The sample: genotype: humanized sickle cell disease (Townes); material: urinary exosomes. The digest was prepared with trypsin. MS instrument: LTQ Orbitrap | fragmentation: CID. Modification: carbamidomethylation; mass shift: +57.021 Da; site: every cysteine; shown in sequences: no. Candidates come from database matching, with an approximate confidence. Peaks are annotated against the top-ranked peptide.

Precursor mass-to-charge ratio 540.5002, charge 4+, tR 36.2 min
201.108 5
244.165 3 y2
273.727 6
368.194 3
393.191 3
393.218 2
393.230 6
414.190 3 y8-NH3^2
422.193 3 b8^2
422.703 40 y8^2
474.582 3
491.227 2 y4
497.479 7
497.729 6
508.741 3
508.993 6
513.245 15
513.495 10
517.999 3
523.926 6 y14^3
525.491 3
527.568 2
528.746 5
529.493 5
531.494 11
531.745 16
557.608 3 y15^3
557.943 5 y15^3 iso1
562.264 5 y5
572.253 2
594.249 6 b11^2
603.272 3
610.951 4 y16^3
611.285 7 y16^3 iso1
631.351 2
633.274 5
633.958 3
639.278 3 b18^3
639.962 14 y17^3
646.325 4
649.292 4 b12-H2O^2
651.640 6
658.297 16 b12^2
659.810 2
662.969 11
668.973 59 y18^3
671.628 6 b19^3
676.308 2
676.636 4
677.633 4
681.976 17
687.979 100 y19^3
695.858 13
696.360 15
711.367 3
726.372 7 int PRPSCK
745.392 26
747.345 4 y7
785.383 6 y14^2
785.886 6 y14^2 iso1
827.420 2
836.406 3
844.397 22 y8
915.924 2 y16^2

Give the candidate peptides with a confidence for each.
PGSSCTPRPSCKPGQACSPK - 0.99

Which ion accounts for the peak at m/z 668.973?
The ion at m/z 668.973 is y18^3, corresponding to the last 18 residues (SSCTPRPSCKPGQACSPK), charge 3+.